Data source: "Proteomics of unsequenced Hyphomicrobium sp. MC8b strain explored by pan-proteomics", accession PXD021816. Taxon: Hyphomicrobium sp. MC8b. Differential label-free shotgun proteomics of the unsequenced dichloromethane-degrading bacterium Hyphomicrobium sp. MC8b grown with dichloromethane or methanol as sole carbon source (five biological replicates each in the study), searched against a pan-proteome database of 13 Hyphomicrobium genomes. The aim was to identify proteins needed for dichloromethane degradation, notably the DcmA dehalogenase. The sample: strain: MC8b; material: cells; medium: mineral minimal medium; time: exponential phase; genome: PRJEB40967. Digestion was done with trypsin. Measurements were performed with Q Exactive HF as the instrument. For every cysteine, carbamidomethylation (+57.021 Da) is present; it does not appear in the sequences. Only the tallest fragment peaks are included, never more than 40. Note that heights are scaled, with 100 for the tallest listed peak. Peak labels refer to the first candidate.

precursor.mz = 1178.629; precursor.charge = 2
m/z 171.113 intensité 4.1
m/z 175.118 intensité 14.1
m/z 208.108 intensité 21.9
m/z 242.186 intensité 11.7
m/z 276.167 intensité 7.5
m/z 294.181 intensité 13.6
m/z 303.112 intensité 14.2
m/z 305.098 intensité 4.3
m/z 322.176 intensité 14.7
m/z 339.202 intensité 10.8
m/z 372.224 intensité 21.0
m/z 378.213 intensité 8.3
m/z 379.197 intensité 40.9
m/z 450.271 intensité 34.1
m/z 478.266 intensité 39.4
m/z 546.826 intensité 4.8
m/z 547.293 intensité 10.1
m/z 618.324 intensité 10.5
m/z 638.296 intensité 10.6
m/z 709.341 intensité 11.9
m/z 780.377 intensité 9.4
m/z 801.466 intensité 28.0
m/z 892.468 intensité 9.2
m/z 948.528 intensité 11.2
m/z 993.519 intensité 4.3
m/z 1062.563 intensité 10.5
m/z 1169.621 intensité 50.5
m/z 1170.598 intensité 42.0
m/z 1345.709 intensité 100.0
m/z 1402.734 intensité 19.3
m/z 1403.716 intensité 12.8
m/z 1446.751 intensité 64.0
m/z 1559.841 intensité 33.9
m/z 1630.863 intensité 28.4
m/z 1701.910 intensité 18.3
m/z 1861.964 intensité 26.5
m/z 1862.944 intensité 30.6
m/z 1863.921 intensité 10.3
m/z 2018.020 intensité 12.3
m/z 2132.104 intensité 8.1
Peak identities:
- internal IG, 171.113
- y1, 175.118
- b2-H2O, 208.108
- y2, 276.167
- internal CAA, 303.112
- b3-NH3, 322.176
- b3, 339.202
- y3-NH3, 372.224
- b4-H2O, 378.213
- b4-NH3, 379.197
- b5-NH3, 478.266
- b6-NH3, 638.296
- b7-NH3, 709.341
- b8-NH3, 780.377
- y7, 801.466
- b9-H2O, 892.468
- y8, 948.528
- b10-H2O, 993.519
- y9, 1062.563
- precursor-H2O(2+), 1169.621
- y11, 1345.709
- y12, 1446.751
- y13, 1559.841
- y14, 1630.863
- y15, 1701.910
- y16, 1861.964
- y18, 2018.020
Hits:
1) QPIGVCAAITPWNFPIAMITR [0.90]
Modifications: only the fixed ones
Calculated mass: 2355.2232 Da
Intensity explained: 75%
Cleavages seen: 12 of 20
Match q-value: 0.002
Measured neutral mass: 2355.243 Da
Stretches of unproven order: Q1-I3, G4-V5, P11-W12, P15-I19